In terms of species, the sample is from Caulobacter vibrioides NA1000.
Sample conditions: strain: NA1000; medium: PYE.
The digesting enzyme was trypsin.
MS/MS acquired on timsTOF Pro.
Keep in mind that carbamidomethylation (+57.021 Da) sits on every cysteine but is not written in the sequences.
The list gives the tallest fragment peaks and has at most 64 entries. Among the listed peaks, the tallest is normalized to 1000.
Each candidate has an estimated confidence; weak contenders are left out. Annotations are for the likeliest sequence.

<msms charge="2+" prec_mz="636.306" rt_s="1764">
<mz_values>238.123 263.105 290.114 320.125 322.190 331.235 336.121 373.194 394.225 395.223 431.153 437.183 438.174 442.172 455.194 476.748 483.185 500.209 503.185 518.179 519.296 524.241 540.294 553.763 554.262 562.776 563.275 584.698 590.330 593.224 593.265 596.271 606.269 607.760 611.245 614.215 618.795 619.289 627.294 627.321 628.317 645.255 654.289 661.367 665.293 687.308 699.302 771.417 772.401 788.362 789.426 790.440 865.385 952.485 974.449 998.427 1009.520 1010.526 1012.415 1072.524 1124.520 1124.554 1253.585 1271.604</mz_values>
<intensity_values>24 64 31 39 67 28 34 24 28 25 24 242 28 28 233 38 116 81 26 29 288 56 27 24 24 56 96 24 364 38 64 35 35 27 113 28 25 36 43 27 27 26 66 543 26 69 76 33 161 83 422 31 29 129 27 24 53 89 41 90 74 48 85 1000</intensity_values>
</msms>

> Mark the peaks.
ion	m/z
y3 +AIK	331.24
y5 +GM	519.30
y6 +A	590.33
y7 +A	661.37
y8 +Q	789.43
y8^2+	395.22
y9 +Y	952.49
y9^2+	476.75
y10 +G	1009.52
y11 +N(deam)	1124.55
y11^2+	562.78
b2 +FN(deam)	263.11
b3 +G	320.13
b4 +Y	483.19
b5 +Q	611.25
b10	1012.42
y8-NH3	772.40
y11-NH3^2+	554.26
b5-H2O	593.22
a4	455.19
p-H2O^2+	627.29
p	1271.60
int N(deam)GY	336.12

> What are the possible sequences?
FN(deam)GYQAAGMAIK
Match probability: 0.99
Not ruled out: none close

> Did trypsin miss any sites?
Zero missed sites.

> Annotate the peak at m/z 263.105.
m/z 263.105 is identified as b2, representing the first 2 residues (FN), charge 1+.